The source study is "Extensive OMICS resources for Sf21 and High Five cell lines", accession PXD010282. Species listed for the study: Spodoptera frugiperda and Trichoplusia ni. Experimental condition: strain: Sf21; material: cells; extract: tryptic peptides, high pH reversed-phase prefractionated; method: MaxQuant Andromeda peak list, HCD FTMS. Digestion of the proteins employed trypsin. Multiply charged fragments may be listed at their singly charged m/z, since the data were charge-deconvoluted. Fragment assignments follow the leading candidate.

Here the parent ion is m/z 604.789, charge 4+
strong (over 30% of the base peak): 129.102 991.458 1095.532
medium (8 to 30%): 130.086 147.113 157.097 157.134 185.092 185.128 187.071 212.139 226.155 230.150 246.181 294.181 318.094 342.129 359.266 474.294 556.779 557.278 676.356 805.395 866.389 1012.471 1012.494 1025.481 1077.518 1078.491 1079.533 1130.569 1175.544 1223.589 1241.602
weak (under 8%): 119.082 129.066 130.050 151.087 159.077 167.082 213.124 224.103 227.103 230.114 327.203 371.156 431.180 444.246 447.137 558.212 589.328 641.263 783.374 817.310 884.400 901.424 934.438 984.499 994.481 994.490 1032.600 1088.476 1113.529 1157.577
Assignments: {"y1 +K": 147.113, "y2 +V": 246.181, "y3 +I": 359.266, "y4 +D": 474.294, "y6 +SD": 676.356, "y7 +E": 805.395, "y8 +E": 934.438, "y9 +G": 991.458, "y10 +S": 1078.491, "y11 +P": 1175.544, "b2 +KT": 230.150, "b3 +P": 327.203, "b9": 1012.494, "b10(2+) +T": 557.278, "b11 +Q": 1241.602, "y1-18": 129.102, "y1-17": 130.086, "b2-18": 212.139, "b2-17": 213.124, "b9-18": 994.481, "b10-18": 1095.532, "b11-18": 1223.589, "a9": 984.499, "int PS-28": 157.097, "int GE-28": 159.077, "int PS-18": 167.082, "int PS": 185.092, "int GE": 187.071, "int PK": 226.155, "int PE": 227.103, "int TQ": 230.114, "int SDD": 318.094, "int PED": 342.129, "int PSGE": 371.156, "int SDDI": 431.180, "int ESDD": 447.137}
Match: KTPKPEDSETQPSGEESDDIVK, confident
Modifications: none; Elemental formula: C100H162N26O43; Calculated mass: 2415.1289 Da; Bonds covered: 14 of 21; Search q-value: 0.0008; Stretches of unproven order: K1-T2, K4-E9, S17-D18